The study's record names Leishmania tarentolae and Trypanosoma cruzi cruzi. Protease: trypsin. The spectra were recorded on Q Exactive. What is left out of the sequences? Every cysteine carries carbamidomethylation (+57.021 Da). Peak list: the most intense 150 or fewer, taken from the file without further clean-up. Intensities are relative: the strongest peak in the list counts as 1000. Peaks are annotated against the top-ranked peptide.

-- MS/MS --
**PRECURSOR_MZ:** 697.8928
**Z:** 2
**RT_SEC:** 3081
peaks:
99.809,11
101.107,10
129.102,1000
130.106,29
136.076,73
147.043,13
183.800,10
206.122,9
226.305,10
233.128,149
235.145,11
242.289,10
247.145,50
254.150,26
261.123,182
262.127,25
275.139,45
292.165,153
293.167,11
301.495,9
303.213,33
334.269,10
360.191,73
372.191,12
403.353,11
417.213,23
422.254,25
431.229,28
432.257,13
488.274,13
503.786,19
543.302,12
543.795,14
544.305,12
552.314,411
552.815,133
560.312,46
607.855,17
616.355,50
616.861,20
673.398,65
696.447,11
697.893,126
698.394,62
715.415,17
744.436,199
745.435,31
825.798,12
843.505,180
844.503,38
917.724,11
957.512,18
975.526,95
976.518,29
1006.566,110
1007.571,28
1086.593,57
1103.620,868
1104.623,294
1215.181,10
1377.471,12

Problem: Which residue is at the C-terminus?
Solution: Lysine, symbol K.

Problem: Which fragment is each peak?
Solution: y2 303.213 | y3 432.257 | y4 560.312 | y5 673.398 | y6 744.436 | y7 843.505 | y7^2 422.254 | y8 1006.566 | y8^2 503.786 | y9 1103.620 | y9^2 552.314 | y10^2 616.355 | b2 292.165 | y1-H2O 129.102 | y9-NH3 1086.593 | y9-H2O^2 543.302 | y9-NH3^2 543.795 | b2-NH3 275.139 | b3-NH3 372.191 | prec^2 697.893 | internal PY-CO 233.128 | internal PY 261.123 | internal PYV 360.191 | internal PYVA 431.229 | immonium K 101.107 | immonium Y 136.076 | y1-H2O 13C 130.106 | internal PY 13C 262.127 | b2 13C 293.167 | y9^2 13C 552.815 | y10^2 13C 616.861 | prec^2 13C 698.394 | y6 13C 745.435 | y7 13C 844.503 | y8 13C 1007.571 | y9 13C 1104.623

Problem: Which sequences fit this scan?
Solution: YKPYVALQERK (0.99)

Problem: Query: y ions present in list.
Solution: y2, y3, y4, y5, y6, y7, y8, y9 and y10.

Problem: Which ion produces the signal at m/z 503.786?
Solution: m/z 503.786 is y8^2: the last 8 residues (YVALQERK), charge 2+.

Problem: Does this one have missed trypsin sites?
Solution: 1: after R10.

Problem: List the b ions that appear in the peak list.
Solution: b2.